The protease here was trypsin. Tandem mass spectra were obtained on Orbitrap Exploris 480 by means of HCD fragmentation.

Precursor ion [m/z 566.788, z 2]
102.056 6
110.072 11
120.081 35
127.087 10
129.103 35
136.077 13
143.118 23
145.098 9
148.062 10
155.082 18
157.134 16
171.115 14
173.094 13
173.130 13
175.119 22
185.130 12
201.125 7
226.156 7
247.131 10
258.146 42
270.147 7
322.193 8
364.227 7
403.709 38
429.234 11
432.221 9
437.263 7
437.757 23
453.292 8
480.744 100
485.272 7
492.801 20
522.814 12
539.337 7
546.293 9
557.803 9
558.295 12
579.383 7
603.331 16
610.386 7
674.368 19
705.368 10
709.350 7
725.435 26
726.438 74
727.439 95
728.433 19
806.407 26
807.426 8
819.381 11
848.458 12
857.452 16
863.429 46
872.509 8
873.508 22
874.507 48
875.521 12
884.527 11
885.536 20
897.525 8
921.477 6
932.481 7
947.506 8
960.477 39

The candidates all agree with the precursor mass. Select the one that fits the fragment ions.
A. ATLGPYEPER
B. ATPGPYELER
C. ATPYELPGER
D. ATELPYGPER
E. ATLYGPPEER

ATPGPYELER, labeled B.

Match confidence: 99%
Labelled peaks:
Imm-E: 102.056
Imm-Y: 136.077
a2: 145.098
b2-H2O: 155.082
b2: 173.094
y1: 175.119
b3: 270.147
y6²⁺: 403.709
y7²⁺: 432.221
y8²⁺: 480.744
y4: 546.293
y5: 709.350
y6: 806.407
y7: 863.429
y8: 960.477